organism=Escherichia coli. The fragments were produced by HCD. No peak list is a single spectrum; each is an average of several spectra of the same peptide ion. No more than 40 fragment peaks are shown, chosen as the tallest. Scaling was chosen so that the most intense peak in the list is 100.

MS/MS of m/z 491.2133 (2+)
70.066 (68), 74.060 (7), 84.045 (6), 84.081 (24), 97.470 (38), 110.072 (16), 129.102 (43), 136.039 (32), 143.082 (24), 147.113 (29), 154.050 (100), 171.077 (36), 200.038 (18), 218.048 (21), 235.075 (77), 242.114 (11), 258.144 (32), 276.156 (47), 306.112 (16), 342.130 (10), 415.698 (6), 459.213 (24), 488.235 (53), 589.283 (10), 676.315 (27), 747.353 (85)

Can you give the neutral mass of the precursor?
980.412 Da = 2 × (m/z − 1.00728).

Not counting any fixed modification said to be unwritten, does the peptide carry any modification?
Yes, namely oxidation on M2.

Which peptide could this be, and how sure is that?
SM[Oxidation]ASTPDEK
Posterior probability: 0.99

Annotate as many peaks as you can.
immonium P 70.066, immonium T 74.060, immonium E-18 84.045, immonium K-17 84.081, y1-18 129.102, y1 147.113, b2-64 171.077, b2 235.075, b3-64 242.114, y2-18 258.144, y2 276.156, b3 306.112, internal PDE 342.130, precursor-64^2 459.213, y4 488.235, y5 589.283, y6 676.315, y7 747.353